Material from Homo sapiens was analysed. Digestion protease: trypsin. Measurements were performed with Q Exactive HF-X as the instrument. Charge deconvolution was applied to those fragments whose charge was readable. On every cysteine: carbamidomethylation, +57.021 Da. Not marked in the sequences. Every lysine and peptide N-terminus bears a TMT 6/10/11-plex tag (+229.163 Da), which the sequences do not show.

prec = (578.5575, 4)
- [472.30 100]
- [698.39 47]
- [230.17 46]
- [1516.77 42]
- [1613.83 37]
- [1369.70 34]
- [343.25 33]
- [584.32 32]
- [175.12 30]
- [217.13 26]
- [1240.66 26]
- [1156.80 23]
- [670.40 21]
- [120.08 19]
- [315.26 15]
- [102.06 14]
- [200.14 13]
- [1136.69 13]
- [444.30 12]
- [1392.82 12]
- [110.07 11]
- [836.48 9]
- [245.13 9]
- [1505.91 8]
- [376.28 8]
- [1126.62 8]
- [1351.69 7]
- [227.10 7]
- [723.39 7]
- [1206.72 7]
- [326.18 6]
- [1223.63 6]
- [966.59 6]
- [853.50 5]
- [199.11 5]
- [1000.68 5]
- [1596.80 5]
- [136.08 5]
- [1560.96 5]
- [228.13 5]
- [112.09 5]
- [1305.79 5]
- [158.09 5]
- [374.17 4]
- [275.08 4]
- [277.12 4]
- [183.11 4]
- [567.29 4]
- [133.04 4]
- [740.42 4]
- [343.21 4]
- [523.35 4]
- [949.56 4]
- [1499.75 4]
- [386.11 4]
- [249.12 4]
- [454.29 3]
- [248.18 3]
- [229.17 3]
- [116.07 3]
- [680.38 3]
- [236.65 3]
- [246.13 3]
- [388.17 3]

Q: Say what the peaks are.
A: 175.12 -> y1 +R; 343.21 -> y3 +PA; 584.32 -> y6 +PGS; 740.42 -> y7 +R; 853.50 -> y8 +L; 966.59 -> y9 +L; 1126.62 -> y10 +C; 1240.66 -> y11 +N; 1369.70 -> y12 +E; 1516.77 -> y13 +F; 1613.83 -> y14 +P; 343.25 -> b1 +I; 472.30 -> b2 +E; 698.39 -> b4 +PE; 158.09 -> y1-NH3; 326.18 -> y3-NH3; 567.29 -> y6-NH3; 723.39 -> y7-NH3; 836.48 -> y8-NH3; 949.56 -> y9-NH3; 1223.63 -> y11-NH3; 1351.69 -> y12-H2O; 1499.75 -> y13-NH3; 1596.80 -> y14-NH3; 454.29 -> b2-H2O; 680.38 -> b4-H2O; 315.26 -> a1; 444.30 -> a2; 670.40 -> a4; 199.11 -> int. EP-CO; 217.13 -> int. PF-CO; 227.10 -> int. EP; 245.13 -> int. PF; 249.12 -> int. FE-CO; 275.08 -> int. NC; 277.12 -> int. FE; 374.17 -> int. EPF; 388.17 -> int. NCL; 102.06 -> E immonium; 112.09 -> R-NH3 immonium; 120.08 -> F immonium; 133.04 -> C(cam) immonium; 230.17 -> intact tag

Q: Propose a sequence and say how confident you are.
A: IEPEPFENCLLRPGSPAR
Conf.: 99%

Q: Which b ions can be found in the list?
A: b1, b2 and b4.

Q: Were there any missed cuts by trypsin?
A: Missed cleavages: none.

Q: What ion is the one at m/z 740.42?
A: That's y7 at m/z 740.42, in other words the last 7 residues (RPGSPAR), charge 1+.